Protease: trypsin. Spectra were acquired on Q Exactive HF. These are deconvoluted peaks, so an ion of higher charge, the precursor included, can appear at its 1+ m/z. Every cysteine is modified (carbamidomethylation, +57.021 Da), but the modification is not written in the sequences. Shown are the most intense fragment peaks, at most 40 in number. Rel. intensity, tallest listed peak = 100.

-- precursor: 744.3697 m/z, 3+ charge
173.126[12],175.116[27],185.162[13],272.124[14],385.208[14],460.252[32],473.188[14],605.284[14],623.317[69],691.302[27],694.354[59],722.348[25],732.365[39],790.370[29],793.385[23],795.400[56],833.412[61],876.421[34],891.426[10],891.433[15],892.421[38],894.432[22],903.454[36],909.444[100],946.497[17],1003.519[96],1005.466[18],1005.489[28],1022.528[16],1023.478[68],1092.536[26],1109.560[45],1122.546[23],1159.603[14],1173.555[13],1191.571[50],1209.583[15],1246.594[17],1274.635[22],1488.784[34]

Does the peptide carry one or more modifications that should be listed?
No modifications to list.

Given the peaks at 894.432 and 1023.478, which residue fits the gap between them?
Gap of 129.046 observed, consistent with residue mass 129.043 for glutamate (E).

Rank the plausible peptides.
* TGTPHEVATEVSLNTAYGVER: confident

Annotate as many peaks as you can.
460.252 y4, 623.317 y5, 694.354 y6, 795.400 y7, 909.444 y8, 1022.528 y9, 1109.560 y10, 722.348 b7, 793.385 b8, 894.432 b9, 1023.478 b10, 1122.546 b11, 1209.583 b12, 891.433 y8-H2O, 892.421 y8-NH3, 1092.536 y10-NH3, 876.421 b9-H2O, 1005.466 b10-H2O, 1191.571 b12-H2O